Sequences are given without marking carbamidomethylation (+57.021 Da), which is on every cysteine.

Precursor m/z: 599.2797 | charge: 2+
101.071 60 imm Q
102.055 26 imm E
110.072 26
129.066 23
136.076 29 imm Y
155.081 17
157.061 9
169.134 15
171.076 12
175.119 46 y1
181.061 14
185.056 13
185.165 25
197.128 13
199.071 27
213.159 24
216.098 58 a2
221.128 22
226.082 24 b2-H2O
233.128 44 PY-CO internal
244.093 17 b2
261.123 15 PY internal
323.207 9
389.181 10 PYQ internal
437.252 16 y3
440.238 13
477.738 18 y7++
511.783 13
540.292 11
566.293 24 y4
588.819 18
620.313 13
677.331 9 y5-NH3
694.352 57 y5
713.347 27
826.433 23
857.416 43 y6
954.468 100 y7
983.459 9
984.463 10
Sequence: NEPYQEYVR (confidence 99%)
Formula: C53H76N14O18
Calculated mass: 1196.5462 Da
Precursor error: -1.1 ppm
Explained intensity: 61%
Bond coverage: 6 of 8
Observed mass: 1196.545 Da
Residues whose order the peaks leave open: N1-E2, Y7-V8

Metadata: The sample was digested using trypsin. Acquired on Q Exactive HF with HCD.